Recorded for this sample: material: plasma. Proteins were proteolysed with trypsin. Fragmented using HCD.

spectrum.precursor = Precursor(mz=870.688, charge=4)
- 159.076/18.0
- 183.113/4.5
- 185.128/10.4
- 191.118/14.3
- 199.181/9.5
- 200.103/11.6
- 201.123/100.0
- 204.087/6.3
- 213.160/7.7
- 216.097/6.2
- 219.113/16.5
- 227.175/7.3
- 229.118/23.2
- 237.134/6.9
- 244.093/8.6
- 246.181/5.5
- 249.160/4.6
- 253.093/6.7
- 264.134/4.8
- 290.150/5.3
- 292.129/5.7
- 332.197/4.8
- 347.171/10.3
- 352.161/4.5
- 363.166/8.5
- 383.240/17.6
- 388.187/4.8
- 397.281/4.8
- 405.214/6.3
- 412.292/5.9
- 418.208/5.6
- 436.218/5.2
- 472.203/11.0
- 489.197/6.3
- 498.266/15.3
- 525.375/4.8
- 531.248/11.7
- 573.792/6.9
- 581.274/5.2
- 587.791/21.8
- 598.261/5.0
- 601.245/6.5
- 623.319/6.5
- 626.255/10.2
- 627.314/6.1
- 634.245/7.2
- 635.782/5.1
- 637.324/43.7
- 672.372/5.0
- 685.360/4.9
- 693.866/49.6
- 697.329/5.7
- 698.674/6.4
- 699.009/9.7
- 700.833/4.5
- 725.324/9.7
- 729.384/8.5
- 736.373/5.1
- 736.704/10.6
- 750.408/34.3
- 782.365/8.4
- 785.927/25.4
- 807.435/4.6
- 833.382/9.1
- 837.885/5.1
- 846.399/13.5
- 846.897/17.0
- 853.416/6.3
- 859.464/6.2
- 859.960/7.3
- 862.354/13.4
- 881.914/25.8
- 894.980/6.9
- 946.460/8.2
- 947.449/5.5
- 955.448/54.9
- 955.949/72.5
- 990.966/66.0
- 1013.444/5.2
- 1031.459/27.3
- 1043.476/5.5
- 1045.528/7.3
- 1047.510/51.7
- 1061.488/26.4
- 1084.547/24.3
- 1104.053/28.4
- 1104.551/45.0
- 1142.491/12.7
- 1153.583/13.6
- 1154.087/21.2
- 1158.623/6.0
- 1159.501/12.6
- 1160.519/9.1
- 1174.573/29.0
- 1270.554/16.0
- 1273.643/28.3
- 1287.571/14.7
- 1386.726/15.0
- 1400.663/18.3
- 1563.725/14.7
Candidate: DLGE(cam)ENFKALVLIAFAQYLQQC(cam)PFEDHVK
Conf.: leaning
Runners-up: DLGEE(cam)NFKALVLIAFAQYLQQC(cam)PFEDHVK [doubtful]
Measured neutral mass: 3478.723 Da
Assignments (first sequence):
internal AL 185.128
internal AF-CO 191.118
internal LI-CO 199.181
internal AQ 200.103
a2 201.123
internal LV 213.160
internal GE(cam)-CO 216.097
internal AF 219.113
internal LI 227.175
b2 229.118
internal HV 237.134
internal GE(cam) 244.093
y2 246.181
internal DH 253.093
internal QY-CO 264.134
internal AFA 290.150
internal QY 292.129
internal IAF 332.197
internal FAQ 347.171
internal DHV 352.161
internal AQY 363.166
y3 383.240
internal ALVL 397.281
internal QYL 405.214
internal KALV 412.292
internal AFAQ 418.208
y7++ 436.218
b4 472.203
internal PFED 489.197
y4 498.266
b9++ 531.248
b10++ 587.791
b5 601.245
internal PFEDH 626.255
y5 627.314
y10-NH3++ 635.782
b11++ 637.324
b12++ 693.866
y17+++ 698.674
y17+++ M+1 699.009
y11++ 700.833
internal PFEDHV 725.324
y18+++ 736.373
y18+++ M+1 736.704
b13++ 750.408
y12++ 782.365
b14++ 785.927
y13-NH3++ 837.885
y13++ 846.399
y13++ M+1 846.897
y7-H2O 853.416
b15++ 859.464
b15++ M+1 859.960
b7 862.354
y14++ 881.914
b16++ 894.980
y15++ 955.448
y15++ M+1 955.949
y16++ 990.966
y8-H2O 1013.444
y8 1031.459
b9-H2O 1043.476
y17++ 1047.510
b9 1061.488
y27+++ 1084.547
y18++ 1104.053
y18++ M+1 1104.551
y9-NH3 1142.491
y19++ 1153.583
y19++ M+1 1154.087
b10 1174.573
y10-NH3 1270.554
b11 1273.643
y10 1287.571
b12 1386.726
y11 1400.663
y12 1563.725